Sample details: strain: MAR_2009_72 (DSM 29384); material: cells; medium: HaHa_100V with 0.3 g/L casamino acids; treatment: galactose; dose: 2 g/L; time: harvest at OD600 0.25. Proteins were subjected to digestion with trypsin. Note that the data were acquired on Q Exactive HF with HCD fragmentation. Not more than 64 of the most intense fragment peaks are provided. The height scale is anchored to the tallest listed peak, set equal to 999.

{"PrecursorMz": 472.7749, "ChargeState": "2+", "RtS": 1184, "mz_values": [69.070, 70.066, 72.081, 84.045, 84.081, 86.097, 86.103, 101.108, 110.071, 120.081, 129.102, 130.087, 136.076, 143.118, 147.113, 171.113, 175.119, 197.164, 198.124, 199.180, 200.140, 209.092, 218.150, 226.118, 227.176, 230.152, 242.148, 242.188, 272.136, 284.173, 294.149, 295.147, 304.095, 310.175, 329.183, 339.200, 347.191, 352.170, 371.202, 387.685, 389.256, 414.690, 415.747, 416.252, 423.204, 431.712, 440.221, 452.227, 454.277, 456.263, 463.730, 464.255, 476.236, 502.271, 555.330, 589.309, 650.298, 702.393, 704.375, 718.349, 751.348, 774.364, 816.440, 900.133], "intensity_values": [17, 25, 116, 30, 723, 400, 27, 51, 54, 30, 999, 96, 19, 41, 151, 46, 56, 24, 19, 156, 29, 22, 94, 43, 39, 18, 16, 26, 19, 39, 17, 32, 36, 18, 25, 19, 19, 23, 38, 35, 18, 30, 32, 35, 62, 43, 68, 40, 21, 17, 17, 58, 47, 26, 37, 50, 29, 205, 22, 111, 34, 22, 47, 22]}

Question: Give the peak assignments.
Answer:
147.113,y1
218.150,y2
347.191,y3
476.236,y4
589.309,y5
702.393,y6
816.440,y7
129.102,y1-H2O
130.087,y1-NH3
200.140,y2-H2O
329.183,y3-H2O
226.118,b2-NH3
339.200,b3-NH3
101.108,a1
464.255,precursor-NH3++
84.045,E-H2O immonium
84.081,K-NH3 immonium
86.097,L/I immonium

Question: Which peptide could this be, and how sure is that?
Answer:
* KNLIEEAK, confident, 98%